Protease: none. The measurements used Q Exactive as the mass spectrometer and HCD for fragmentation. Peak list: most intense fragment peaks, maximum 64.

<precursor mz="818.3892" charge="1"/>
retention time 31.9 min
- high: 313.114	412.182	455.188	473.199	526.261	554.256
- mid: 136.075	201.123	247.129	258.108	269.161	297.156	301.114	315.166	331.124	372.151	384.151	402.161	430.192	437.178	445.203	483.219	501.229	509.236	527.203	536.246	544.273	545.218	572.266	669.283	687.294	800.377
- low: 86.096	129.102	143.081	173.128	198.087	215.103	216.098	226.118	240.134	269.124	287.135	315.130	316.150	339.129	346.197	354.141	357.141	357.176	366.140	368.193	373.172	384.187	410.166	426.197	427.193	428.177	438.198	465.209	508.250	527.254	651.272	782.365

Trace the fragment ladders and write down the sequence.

Precursor m/z 818.3892 at 1+ works out to 817.382 Da neutral mass.

Take a proton (1.007) as the start and read the b series from the N-terminus:
b2 143.081: +142.074 = possibly A + A
b3 258.108: +115.027 = D
b4 315.130: +57.022 = G
b5 372.151: +57.021 = G
b6 473.199: +101.048 = T
b7 572.266: +99.067 = V
b8 687.294: +115.028 = D
MH+ less water exceeds the last b ion by 113.08, corresponding to L/I

These steps get as far as <gap 142.074>DGGTVDL, leaving the gaps open. Read L as L or I.

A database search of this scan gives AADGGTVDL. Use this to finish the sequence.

AA accounts for the 142.074 gap (calc. 142.074).
Peptide mass: 817.382 Da (calculated).

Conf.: secure, 99%
Ion assignments: 247.129 is y2; 346.197 is y3; 143.081 is b2; 258.108 is b3; 315.130 is b4; 372.151 is b5; 473.199 is b6; 572.266 is b7; 687.294 is b8; 354.141 is b5-H2O; 455.188 is b6-H2O; 554.256 is b7-H2O; 669.283 is b8-H2O; 287.135 is a4; 445.203 is a6; 544.273 is a7; 800.377 is precursor-H2O; 198.087 is int. GGT-H2O; 216.098 is int. GGT; 301.114 is int. ADGG; 315.166 is int. GGTV; 316.150 is int. TVD; 331.124 is int. DGGT; 373.172 is int. GTVD; 86.096 is imm(L/I)